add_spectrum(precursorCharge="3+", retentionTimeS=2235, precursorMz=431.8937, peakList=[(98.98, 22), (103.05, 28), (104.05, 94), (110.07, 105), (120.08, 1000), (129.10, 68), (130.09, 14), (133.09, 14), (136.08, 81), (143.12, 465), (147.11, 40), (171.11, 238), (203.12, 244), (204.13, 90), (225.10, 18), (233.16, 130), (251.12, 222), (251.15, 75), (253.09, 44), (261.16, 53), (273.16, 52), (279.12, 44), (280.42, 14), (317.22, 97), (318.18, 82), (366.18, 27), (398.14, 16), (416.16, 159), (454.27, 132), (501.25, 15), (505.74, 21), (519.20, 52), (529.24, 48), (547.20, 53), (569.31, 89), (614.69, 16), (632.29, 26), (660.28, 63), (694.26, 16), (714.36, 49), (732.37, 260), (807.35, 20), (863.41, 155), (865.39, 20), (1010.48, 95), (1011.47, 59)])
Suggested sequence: IGLFMYDHLGK
P(correct): 99%
Molecular formula: C61H92N14O15S
Precursor mass error: +0.4 ppm
Backbone bonds with an ion: 9 of 10
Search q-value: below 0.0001
Order not fixed by the main ion series: I1-G2
Peak annotations:
imm. F: 120.08
a2: 143.12
y6: 732.37
b2: 171.11
internal FM-28: 251.12
internal YDH: 416.16
y7: 863.41
y4: 454.27
internal LF-28: 233.16
imm. H: 110.07
y3: 317.22
y8: 1010.48
imm. M: 104.05
y2: 204.13
y5: 569.31
internal GLF: 318.18
imm. Y: 136.08
internal HL: 251.15
y1-18: 129.10
internal MYDH: 547.20
internal LF: 261.16
y6-18: 714.36
internal YDHL: 529.24
internal DH: 253.09
internal FM: 279.12
y1: 147.11
internal DHL: 366.18
y8(2+): 505.74
internal DH-28: 225.10
y1-17: 130.09

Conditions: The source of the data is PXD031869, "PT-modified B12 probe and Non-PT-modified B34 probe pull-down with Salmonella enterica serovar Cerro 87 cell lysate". The specimen is from Salmonella enterica subsp. enterica serovar Cerro. Experimental condition: strain: Cerro 87; material: cell lysate pull-down; medium: LB; treatment: PT-modified DNA probe B12 pull-down. The proteins were cleaved with trypsin. Run on Q Exactive.